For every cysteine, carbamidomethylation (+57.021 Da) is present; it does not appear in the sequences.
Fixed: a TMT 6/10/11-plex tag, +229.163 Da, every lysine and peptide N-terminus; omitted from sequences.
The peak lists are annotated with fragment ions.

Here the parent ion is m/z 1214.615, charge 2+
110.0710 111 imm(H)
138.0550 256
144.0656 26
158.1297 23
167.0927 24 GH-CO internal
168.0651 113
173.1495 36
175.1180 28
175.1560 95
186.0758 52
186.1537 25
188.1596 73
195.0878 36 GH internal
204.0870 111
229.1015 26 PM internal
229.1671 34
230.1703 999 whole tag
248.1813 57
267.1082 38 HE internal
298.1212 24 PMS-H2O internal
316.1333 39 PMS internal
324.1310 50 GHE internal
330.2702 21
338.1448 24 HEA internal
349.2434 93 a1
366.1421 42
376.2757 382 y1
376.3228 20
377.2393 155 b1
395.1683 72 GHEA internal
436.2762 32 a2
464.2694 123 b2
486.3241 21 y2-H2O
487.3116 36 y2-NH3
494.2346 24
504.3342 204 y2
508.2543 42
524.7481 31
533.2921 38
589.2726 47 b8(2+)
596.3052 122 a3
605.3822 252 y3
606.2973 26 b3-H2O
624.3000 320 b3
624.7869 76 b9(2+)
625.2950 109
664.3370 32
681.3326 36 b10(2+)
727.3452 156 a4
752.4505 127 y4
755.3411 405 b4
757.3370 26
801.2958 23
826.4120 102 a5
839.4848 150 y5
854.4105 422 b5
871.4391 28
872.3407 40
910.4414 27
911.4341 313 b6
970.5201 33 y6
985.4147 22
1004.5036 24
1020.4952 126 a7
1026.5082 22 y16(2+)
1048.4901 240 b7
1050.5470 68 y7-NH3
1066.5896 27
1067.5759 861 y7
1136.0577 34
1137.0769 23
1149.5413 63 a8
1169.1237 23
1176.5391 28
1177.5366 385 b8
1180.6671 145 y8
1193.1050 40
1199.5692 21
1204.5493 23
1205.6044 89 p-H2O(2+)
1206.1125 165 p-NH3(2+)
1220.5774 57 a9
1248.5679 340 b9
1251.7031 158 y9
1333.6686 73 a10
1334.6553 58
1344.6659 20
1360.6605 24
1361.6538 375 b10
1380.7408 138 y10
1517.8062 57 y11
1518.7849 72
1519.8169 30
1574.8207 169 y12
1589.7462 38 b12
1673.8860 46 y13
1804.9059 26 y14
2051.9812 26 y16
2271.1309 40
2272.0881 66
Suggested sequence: FSCMVGHEALPMSFTQK
ID confidence: secure
Mods: only the fixed ones
Chemical formula: C102[13C]8H172N24[15N]2O29S3
Calculated monoisotopic mass: 2427.2155 Da
Intensity explained: 81%
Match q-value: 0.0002
Order not fixed by the main ion series: none

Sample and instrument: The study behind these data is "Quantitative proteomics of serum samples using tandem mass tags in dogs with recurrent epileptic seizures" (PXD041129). Sample: Canis lupus. The sample: material: serum. Protein cleavage by trypsin. Which instrument? Q Exactive.